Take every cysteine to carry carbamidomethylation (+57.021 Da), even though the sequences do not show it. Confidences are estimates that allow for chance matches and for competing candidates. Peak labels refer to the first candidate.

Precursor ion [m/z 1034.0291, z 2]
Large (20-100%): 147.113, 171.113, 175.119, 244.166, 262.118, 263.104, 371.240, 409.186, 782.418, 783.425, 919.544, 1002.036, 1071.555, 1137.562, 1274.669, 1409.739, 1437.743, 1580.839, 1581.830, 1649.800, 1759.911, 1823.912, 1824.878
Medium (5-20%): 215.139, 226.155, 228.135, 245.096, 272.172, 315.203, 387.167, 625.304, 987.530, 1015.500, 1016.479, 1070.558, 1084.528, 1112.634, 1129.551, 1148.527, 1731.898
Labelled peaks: 147.113 -> y1 +K | 244.166 -> y2 +P | 315.203 -> y3 +A | 1148.527 -> y10 | 919.544 -> b7 | 1274.669 -> b10 +PEE | 1437.743 -> b11 +Y | 1823.912 -> b15 | 226.155 -> y2-H2O | 1084.528 -> y10-CH4SO | 1759.911 -> b15-CH4SO | 1409.739 -> a11 | 1002.036 -> p-CH4SO^2+ | 387.167 -> int PM[Oxidation]AA
ID: FRLELFLPEEYPM[Oxidation]AAPK
Confidence: 90%
Mods: oxidation on M13
Formula: C98H147N21O26S
Matched intensity: 46%
Bonds covered: 6 of 16
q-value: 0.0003
Protein match: UBC core domain-containing protein (pdam_00010941, A0A3M6UGY3)
Residues: 53-69

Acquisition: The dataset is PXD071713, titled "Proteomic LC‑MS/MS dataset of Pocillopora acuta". Biological source: Pocillopora acuta. Conditions of this sample: material: whole larvae (pool of 10); time: stage 4 settler. Proteolytic enzyme: trypsin. Fragmentation by HCD; spectra measured on Q Exactive HF.